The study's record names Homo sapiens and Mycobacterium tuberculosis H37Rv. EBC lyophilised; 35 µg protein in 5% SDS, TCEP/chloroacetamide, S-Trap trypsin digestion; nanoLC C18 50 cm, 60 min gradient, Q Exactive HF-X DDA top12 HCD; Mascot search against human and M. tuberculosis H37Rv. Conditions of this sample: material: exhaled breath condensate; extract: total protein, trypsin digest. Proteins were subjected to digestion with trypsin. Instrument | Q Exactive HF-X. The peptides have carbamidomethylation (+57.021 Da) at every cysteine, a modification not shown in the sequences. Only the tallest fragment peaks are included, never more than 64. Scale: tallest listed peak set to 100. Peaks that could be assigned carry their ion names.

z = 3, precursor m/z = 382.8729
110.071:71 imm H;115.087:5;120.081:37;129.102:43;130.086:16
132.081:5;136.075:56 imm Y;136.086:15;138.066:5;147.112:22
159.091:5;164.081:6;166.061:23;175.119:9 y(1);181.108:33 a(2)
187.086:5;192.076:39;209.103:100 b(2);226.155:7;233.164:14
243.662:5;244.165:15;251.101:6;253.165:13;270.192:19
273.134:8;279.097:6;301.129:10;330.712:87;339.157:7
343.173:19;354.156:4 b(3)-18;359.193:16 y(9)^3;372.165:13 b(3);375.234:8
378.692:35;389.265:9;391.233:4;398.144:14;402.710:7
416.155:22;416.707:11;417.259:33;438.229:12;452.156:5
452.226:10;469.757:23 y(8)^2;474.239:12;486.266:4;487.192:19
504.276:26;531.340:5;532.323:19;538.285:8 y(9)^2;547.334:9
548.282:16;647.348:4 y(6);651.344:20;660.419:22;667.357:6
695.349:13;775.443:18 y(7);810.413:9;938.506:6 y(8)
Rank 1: AHYKAADSKR
Match confidence: probable
Elemental formula: C49H79N17O15
Precursor error: +2.4 ppm
Matched intensity: 31%
Cleavages seen: 5 of 9
Taxon: Homo sapiens
Measured neutral mass: 1145.597 Da